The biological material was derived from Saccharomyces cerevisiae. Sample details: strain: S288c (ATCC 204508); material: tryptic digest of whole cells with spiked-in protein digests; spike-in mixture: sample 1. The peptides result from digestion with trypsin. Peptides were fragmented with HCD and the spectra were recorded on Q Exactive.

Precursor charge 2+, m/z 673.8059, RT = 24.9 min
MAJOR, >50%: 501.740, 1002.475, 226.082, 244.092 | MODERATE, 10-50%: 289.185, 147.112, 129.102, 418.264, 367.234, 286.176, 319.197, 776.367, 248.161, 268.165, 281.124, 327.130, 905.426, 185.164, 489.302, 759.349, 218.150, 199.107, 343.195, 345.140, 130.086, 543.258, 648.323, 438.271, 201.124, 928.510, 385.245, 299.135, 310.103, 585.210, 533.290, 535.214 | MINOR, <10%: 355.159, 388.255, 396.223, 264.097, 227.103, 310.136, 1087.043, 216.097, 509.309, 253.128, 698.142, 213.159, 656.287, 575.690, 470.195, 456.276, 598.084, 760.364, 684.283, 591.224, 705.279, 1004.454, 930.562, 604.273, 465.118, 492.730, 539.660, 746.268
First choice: ENTPEQDDVATK [confident, 99%]
Formula: C54H87N15O25; Precursor mass error: -1.9 ppm; Explained intensity: 58%; Source protein: DNA topoisomerase 2 (TOP2, P06786); Residues: 1312-1323
Peak annotations: 501.740 = y9²⁺, 1002.475 = y9, 226.082 = b2-H2O, 244.092 = b2, 147.112 = y1, 129.102 = y1-H2O, 418.264 = y4, 319.197 = y3, 776.367 = y7, 248.161 = y2, 327.130 = b3-H2O, 905.426 = y8, 759.349 = y7-NH3, 199.107 = TP internal, 345.140 = b3, 130.086 = y1-NH3, 543.258 = y10-H2O²⁺, 648.323 = y6, 533.290 = y5, 355.159 = PEQ internal, 227.103 = PE internal, 216.097 = a2, 684.283 = PEQDDV internal, 492.730 = y9-H2O²⁺